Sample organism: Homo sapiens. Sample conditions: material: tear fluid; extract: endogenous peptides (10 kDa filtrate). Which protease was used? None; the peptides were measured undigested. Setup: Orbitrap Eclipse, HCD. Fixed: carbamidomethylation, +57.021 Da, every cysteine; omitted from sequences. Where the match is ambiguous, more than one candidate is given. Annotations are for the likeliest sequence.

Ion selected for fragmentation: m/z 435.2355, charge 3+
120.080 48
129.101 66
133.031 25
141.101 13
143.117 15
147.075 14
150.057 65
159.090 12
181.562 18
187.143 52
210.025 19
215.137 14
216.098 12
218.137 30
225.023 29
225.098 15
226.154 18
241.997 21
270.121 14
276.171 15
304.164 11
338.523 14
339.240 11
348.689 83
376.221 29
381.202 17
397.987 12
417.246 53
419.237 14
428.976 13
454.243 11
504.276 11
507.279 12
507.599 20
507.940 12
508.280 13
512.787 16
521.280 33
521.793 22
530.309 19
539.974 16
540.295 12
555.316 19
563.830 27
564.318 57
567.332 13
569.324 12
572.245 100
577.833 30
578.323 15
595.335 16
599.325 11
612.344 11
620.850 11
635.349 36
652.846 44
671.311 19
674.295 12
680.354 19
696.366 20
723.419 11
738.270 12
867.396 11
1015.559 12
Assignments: {"Imm-F": 120.080, "y1": 150.057, "b2": 225.098, "b3": 381.202, "b7++": 419.237, "b9++": 521.280, "y9++": 540.295, "a5": 567.332, "b10++": 577.833, "b5": 595.335, "b6": 723.419}
First choice: SHRTLKNFGLM
Estimated probability: 0.99
Chemical formula: C57H94N18O15S; Calculated mass: 1302.6867 Da; Precursor error: -1.5 ppm; Backbone bonds with an ion: 7 of 10; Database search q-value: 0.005; Protein match: Mammaglobin-B (SCGB2A1, O75556); Taxon: Homo sapiens; Precursor neutral mass: 1302.685 Da; Residues the ladder does not order: S1-H2, T4-L5, F8-G9